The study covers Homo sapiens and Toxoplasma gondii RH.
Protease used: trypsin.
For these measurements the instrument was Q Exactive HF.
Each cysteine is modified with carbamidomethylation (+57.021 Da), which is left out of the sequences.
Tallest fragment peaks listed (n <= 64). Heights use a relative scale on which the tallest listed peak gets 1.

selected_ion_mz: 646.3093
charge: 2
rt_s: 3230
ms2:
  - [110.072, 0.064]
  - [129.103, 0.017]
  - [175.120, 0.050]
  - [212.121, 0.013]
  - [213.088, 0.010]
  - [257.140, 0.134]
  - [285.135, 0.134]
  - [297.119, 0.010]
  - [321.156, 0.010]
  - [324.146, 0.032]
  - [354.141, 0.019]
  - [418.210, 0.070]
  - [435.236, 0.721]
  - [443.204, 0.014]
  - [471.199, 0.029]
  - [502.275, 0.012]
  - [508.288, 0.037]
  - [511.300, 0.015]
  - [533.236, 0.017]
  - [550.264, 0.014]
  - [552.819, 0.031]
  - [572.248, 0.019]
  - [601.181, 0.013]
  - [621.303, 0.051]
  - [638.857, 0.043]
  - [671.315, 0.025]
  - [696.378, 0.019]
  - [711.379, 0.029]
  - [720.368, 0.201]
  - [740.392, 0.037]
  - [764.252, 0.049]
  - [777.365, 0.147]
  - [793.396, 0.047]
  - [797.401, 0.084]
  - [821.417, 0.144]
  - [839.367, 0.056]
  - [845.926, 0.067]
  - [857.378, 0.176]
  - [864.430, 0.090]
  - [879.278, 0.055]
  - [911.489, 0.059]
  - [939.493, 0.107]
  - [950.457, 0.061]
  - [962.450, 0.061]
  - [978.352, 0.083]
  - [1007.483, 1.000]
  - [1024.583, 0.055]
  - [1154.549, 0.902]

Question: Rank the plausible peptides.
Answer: HFGETVADPYR (prob. 99%)

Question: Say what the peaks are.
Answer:
ion	m/z
y9	1007.48
y10	1154.55
y3	435.24
y6	720.37
b8	857.38
y7	821.42
a2	257.14
b2	285.14
y3-NH3	418.21
imm(H)	110.07
y8	950.46
b8-H2O	839.37
y5	621.30
y1	175.12
b3-H2O	324.15
b4	471.20
b6	671.32
b5	572.25
y4-NH3	533.24
y4	550.26
a4	443.20
int. DP	213.09
y2-NH3	321.16

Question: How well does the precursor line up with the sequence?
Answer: m/z calculated: 646.3069. Resulting error: +3.7 ppm.

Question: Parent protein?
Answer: Prolyl endopeptidase (BN1205_033470, B9QH13, Toxoplasma gondii), residues 120 to 130.

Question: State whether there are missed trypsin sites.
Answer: No missed cleavages.